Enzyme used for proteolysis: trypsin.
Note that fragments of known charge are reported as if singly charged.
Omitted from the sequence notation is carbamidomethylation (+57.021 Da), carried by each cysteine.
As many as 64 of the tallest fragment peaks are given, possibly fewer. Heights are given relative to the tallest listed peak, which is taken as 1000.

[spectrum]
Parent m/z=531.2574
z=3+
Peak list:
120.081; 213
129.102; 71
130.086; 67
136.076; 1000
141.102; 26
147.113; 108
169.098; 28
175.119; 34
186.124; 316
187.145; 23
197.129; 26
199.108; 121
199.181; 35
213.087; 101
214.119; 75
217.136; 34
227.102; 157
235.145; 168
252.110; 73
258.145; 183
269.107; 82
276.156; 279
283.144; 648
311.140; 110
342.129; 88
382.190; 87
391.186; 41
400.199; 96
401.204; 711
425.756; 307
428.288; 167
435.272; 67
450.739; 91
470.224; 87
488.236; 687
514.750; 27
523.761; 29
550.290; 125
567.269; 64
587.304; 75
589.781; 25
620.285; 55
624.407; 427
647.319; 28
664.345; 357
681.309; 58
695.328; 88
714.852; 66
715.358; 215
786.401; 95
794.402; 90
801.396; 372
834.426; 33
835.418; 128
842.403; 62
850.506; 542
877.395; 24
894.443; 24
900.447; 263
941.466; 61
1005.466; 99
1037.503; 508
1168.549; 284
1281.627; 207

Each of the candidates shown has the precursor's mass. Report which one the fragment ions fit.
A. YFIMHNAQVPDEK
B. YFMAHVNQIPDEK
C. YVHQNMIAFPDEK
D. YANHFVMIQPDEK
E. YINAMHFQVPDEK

Answer A: YFIMHNAQVPDEK. Matched ions (b and y): 14 for A, 7 for B, 6 for C, 5 for D and 9 for E.

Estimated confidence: 99%
Annotated peaks:
147.113  y1
276.156  y2
391.186  y3
488.236  y4
587.304  y5
715.358  y6
786.401  y7
900.447  y8
1037.503  y9
1168.549  y10
1281.627  y11
714.852  y12²⁺
311.140  b2
1005.466  b8
129.102  y1-H2O
130.086  y1-NH3
258.145  y2-H2O
470.224  y4-H2O
283.144  a2
197.129  internal VP
213.087  internal PD
252.110  internal HN
269.107  internal MH
342.129  internal PDE
382.190  internal IMH
120.081  Imm-F
136.076  Imm-Y